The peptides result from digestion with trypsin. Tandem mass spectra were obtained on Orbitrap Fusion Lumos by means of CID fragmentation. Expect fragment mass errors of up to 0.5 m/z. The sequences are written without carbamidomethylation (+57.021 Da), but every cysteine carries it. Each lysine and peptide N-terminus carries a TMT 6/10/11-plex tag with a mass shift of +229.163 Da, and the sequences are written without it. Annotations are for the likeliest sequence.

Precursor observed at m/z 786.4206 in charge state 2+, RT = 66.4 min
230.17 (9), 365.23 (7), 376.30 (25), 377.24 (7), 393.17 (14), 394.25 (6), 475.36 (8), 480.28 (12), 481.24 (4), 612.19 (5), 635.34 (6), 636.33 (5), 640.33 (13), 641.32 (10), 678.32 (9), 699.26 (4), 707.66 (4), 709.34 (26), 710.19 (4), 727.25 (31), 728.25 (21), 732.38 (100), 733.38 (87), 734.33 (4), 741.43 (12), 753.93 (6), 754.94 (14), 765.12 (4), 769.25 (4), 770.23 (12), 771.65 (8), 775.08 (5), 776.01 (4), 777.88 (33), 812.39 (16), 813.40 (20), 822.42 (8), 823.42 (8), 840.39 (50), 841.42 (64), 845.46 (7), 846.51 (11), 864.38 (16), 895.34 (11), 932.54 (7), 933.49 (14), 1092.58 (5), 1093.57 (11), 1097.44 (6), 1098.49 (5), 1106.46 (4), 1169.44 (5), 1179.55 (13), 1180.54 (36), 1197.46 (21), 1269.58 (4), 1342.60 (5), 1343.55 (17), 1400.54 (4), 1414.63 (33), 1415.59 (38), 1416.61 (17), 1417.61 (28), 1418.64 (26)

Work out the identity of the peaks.
y1 at 376.30; y2 at 475.36; y3 at 635.34; y4 at 732.38; y5 at 845.46; y6 at 932.54; y7 at 1092.58; y8 at 1179.55; b1 at 393.17; b2 at 480.28; b3 at 640.33; b4 at 727.25; b5 at 840.39; b7 at 1097.44; b4-H2O at 709.34; b5-H2O at 822.42; a1 at 365.23; a3 at 612.19; a4 at 699.26; a5 at 812.39; y1 M+1 at 377.24; b2 M+1 at 481.24; b4-H2O M+1 at 710.19

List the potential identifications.
YSCSLPCVK
Probability correct: 99%

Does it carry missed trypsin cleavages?
No.

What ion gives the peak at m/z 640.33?
The ion at m/z 640.33 is b3, corresponding to the first 3 residues (YSC), charge 1+.

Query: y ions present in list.
y1, y2, y3, y4, y5, y6, y7 and y8.

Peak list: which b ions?
b1, b2, b3, b4, b5 and b7.